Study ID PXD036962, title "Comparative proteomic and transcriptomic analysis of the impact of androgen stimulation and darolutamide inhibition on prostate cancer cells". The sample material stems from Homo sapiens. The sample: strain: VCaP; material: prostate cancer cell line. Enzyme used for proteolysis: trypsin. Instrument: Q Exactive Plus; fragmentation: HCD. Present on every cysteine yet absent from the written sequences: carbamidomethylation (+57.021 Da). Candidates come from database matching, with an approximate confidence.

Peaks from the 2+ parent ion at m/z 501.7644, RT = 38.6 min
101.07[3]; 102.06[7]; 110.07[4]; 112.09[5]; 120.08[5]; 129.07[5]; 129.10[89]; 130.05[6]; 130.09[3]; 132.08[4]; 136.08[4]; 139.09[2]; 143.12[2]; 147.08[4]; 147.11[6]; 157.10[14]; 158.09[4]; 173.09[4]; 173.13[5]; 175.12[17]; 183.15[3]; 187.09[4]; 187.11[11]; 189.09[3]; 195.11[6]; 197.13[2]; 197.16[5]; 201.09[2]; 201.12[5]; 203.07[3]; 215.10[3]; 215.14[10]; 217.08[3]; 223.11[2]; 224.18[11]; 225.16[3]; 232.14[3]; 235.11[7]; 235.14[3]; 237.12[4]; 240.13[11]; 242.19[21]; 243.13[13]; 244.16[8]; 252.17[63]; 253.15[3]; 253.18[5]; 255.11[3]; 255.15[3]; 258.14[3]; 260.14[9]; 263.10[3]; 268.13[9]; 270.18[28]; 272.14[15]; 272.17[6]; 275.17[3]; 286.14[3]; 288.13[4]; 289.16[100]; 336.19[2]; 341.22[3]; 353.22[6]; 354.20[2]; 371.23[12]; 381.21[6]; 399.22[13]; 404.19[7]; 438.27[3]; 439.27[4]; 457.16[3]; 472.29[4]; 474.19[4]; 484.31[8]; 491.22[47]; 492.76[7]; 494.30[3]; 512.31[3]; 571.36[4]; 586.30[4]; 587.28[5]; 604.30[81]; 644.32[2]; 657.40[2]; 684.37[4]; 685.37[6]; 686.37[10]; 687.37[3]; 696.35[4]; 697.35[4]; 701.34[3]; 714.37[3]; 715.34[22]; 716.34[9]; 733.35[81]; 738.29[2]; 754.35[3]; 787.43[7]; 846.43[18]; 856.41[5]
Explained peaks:
y1 175.12
y2 289.16
y3 404.19
y4 491.22
y5 604.30
y6 733.35
y7 846.43
b1 157.10
b2 270.18
b3 399.22
b4 512.31
b6 714.37
y1-NH3 158.09
y2-NH3 272.14
y4-NH3 474.19
y5-NH3 587.28
y6-H2O 715.34
b2-H2O 252.17
b3-H2O 381.21
b4-H2O 494.30
b6-H2O 696.35
a1 129.10
a2 242.19
a3 371.23
a4 484.31
a6 686.37
parent-H2O++ 492.76
int LS-CO 173.13
int LS 201.12
int SD 203.07
int LE-CO 215.14
int LE 243.13
E immonium 102.06
R-NH3 immonium 112.09
Candidate sequences:
1) (fo)-KLELSDNR [90%]
PTMs: formylation on the N-terminus
Molecular formula: C41H71N13O16
Monoisotopic mass: 1001.5142 Da
Mass error: +0.1 ppm
Explained intensity: 72%
Measured neutral mass: 1001.514 Da